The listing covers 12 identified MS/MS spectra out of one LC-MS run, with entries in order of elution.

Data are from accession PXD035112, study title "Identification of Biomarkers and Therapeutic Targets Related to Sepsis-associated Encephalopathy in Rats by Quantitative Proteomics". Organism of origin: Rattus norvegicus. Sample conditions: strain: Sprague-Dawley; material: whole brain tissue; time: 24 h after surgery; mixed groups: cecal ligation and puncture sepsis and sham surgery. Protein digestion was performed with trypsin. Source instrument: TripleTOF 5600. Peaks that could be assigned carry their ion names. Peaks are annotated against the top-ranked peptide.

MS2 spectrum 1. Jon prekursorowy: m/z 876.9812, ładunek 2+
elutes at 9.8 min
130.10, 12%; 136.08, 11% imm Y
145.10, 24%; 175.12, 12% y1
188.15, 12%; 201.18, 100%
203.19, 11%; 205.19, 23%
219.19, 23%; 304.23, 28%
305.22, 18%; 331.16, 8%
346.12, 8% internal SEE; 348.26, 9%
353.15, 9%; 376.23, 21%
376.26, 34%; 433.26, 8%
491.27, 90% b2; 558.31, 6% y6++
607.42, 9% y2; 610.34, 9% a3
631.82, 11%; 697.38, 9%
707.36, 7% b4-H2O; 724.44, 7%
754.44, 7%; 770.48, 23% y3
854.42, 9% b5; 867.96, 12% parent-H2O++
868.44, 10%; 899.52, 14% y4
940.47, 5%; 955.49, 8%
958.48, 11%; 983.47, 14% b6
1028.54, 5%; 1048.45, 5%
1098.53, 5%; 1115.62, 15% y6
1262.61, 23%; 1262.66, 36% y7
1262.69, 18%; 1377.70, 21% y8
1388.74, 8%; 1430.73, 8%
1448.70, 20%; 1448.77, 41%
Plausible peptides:
1) (itraq8)-ADFSEEYK(itraq8)R (confidence 99%)

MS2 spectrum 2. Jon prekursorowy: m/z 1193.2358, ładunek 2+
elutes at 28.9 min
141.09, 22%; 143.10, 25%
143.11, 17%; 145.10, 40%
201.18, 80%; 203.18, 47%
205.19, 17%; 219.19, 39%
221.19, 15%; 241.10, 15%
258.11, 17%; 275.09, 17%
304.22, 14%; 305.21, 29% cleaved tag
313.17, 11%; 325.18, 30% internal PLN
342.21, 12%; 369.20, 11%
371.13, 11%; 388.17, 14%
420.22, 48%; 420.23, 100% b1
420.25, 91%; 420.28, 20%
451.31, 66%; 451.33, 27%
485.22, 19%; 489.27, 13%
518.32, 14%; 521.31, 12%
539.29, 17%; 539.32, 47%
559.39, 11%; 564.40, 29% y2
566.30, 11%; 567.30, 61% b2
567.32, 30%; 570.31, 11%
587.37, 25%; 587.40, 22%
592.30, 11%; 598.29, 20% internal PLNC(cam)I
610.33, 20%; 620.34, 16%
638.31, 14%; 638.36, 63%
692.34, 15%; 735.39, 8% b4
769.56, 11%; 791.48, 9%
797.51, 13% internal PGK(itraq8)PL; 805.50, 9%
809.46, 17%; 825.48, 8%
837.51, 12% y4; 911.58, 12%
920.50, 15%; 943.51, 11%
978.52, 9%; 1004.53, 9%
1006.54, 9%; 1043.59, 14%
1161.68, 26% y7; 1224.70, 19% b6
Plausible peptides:
1) (itraq8)-DFAPGK(itraq8)PLNC(cam)IIK(itraq8) (confidence 99%)

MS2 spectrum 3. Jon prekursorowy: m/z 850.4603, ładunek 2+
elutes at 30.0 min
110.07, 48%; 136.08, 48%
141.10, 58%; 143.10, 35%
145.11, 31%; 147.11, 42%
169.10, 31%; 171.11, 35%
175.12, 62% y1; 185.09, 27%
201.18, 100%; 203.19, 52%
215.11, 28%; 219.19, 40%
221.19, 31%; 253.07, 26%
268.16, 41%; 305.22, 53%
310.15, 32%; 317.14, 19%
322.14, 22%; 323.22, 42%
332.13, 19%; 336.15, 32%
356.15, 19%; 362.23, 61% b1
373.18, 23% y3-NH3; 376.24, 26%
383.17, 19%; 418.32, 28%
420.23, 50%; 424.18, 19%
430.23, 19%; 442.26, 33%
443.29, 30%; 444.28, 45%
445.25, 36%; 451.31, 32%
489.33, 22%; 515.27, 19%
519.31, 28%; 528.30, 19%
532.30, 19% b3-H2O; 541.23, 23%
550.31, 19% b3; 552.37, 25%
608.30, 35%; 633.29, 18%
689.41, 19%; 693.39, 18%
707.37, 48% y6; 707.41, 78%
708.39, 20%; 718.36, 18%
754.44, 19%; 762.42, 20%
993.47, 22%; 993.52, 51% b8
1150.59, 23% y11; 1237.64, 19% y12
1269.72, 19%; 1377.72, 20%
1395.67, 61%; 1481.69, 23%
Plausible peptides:
1) (itraq8)-GTSGSLADVFANTR (confidence 90%)

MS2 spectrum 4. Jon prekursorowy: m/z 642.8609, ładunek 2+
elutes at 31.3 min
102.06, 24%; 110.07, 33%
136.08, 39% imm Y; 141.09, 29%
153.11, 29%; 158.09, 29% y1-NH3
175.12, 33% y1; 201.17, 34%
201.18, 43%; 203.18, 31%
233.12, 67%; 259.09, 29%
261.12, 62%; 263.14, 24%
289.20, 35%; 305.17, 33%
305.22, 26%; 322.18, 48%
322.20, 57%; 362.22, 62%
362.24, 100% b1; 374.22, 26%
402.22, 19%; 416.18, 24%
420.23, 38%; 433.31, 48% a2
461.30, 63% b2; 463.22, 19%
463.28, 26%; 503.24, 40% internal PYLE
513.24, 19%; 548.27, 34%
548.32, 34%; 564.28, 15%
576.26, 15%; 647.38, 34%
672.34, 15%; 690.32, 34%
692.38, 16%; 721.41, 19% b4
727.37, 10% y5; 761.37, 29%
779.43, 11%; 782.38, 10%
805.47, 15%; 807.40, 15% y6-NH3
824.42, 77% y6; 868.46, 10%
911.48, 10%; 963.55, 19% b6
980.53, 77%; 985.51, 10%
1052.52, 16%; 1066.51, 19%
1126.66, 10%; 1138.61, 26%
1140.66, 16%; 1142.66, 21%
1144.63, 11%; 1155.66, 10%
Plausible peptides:
1) (itraq8)-GVPYLEFR (confidence 99%)

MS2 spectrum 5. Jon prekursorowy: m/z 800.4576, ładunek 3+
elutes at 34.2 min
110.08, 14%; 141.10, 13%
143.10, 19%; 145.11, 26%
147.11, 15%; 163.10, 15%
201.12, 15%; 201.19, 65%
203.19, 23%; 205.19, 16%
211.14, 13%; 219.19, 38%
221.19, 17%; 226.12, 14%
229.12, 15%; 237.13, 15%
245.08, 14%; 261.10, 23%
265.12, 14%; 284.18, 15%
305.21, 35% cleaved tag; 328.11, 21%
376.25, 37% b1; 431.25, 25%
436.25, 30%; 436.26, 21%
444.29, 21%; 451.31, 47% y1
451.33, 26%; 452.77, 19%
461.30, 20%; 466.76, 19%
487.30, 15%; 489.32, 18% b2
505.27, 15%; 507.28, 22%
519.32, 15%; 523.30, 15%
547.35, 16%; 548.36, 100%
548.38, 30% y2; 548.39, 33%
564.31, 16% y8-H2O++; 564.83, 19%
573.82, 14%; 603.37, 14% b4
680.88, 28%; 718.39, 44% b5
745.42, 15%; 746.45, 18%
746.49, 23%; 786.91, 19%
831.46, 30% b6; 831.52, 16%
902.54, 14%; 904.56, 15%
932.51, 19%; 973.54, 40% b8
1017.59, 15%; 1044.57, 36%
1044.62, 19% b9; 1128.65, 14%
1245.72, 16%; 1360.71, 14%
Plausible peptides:
1) (itraq8)-ALGGDLAAAIPSSPQPTPK(itraq8) (confidence 90%)

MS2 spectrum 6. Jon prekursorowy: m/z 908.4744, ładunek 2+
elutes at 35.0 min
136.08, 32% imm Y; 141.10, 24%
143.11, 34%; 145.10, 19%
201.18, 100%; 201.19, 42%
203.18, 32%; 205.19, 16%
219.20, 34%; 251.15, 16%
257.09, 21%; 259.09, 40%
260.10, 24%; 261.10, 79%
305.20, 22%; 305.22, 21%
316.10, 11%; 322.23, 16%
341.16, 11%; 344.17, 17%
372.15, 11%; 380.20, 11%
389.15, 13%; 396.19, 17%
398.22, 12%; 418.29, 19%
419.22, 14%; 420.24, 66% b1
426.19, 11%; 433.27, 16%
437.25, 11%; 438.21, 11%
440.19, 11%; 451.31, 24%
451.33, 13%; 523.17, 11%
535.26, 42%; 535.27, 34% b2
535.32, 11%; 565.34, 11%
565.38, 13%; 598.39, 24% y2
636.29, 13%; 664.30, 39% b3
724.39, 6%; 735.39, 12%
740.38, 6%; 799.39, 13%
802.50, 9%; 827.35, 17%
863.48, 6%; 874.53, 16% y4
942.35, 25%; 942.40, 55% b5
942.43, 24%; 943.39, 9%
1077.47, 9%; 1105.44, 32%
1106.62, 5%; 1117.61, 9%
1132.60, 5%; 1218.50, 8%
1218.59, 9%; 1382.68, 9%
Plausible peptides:
1) (itraq8)-DDEYDYLFK(itraq8) (confidence 99%)

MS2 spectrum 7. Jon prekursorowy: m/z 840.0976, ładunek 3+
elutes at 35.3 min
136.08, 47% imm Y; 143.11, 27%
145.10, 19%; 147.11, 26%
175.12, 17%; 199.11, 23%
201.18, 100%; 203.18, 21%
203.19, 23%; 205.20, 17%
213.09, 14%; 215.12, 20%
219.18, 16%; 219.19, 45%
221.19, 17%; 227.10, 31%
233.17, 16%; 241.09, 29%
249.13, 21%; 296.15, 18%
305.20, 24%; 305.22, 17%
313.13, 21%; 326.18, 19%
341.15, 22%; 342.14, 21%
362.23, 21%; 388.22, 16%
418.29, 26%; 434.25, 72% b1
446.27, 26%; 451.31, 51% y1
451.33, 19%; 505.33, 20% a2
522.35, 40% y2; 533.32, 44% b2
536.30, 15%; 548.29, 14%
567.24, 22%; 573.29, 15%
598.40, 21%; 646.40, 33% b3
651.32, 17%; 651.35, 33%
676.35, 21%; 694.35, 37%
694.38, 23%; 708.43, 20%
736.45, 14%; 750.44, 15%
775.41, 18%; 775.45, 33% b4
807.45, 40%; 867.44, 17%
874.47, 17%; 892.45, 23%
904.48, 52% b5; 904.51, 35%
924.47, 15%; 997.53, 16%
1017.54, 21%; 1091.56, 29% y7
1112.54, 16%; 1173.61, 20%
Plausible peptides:
1) (itraq8)-EVLEEISC(cam)YPENNDAK(itraq8) (confidence 90%)

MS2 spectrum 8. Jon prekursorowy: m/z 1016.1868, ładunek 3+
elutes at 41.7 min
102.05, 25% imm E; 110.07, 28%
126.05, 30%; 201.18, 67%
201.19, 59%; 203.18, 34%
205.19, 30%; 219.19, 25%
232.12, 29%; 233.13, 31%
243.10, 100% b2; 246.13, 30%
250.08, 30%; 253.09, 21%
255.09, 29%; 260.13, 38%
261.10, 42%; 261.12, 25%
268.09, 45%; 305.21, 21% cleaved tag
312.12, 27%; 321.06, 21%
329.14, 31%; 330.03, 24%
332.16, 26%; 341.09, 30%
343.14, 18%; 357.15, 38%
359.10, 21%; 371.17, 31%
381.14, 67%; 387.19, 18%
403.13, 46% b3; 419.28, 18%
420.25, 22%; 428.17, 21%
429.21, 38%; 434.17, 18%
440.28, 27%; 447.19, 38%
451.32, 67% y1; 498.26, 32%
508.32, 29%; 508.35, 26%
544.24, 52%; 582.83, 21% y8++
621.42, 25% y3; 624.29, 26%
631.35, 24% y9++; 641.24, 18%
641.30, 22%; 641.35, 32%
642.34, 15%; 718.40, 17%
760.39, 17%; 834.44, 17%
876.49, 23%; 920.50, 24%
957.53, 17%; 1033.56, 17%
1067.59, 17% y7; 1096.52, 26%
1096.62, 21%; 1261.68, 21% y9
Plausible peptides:
1) (ac)-AEC(cam)C(cam)VPVC(cam)QRPIC(cam)IPPPYADLGK(itraq8) (confidence 90%)

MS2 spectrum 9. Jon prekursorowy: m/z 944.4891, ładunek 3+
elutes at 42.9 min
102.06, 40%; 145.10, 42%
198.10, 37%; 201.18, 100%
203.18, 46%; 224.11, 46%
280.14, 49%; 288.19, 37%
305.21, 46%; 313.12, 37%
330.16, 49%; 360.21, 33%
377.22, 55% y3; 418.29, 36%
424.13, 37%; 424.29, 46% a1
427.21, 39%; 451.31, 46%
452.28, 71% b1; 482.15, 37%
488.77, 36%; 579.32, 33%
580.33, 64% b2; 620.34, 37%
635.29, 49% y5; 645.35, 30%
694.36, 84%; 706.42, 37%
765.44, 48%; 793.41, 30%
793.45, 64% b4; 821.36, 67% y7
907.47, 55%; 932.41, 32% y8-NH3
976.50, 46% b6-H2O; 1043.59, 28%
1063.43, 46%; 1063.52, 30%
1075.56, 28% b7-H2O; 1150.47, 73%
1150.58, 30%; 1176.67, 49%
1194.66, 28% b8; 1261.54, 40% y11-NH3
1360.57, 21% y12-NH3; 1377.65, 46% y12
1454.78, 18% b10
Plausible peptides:
1) (itraq8)-FQNVNSVTLFVQSNQGEEETTR (confidence 90%)

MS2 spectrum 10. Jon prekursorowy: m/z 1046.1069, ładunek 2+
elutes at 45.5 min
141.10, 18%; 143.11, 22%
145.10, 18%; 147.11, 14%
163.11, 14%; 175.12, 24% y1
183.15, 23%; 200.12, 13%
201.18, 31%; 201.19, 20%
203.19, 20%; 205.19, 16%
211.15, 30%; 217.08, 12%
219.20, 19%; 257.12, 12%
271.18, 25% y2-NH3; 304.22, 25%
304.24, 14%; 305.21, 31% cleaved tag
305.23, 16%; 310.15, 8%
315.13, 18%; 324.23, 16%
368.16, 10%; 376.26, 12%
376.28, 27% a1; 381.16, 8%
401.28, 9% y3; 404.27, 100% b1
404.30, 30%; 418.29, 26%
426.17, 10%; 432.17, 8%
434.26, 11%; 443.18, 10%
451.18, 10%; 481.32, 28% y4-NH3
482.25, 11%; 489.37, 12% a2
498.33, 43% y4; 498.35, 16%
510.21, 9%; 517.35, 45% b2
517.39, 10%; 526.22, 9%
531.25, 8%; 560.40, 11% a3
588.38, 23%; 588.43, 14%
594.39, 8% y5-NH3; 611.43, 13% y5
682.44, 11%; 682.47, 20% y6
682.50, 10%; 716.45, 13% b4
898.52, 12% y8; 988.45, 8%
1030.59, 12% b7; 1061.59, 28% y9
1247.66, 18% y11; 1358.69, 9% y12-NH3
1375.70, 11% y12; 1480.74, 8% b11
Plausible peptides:
1) (itraq8)-VLAQQGEYSEAIPILR (confidence 99%)

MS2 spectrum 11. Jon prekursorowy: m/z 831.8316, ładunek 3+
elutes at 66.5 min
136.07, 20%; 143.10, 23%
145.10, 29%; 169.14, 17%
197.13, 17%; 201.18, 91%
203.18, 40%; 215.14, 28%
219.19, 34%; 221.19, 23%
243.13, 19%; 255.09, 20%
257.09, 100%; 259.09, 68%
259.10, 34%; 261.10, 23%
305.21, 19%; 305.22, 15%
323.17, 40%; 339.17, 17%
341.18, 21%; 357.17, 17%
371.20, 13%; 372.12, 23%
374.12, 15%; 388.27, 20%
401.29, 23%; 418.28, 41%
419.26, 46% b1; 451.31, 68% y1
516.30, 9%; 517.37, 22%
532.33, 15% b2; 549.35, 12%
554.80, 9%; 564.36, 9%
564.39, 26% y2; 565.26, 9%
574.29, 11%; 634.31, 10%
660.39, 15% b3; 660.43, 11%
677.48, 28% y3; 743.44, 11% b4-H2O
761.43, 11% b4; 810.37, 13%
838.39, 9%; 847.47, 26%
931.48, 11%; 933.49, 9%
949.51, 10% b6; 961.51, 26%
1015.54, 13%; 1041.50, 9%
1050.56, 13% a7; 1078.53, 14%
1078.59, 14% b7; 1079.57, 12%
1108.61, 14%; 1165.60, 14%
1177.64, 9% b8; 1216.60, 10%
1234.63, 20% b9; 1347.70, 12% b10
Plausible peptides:
1) (itraq8)-NLQTSTEVGLIEQVLLK(itraq8) (confidence 90%)

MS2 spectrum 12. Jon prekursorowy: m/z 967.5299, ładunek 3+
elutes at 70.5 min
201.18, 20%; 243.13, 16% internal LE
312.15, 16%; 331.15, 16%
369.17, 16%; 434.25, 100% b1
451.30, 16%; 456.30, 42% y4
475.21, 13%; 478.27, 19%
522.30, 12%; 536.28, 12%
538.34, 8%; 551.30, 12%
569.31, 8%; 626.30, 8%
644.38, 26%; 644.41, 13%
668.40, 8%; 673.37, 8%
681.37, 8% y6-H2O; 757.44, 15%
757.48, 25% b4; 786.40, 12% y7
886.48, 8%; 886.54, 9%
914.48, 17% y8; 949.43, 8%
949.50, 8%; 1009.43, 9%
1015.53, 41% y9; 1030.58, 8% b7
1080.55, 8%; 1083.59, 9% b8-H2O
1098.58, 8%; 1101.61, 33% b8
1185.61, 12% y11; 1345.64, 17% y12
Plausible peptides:
1) (itraq8)-EPILESGAVELLC(cam)GLTQSENPALR (confidence 90%)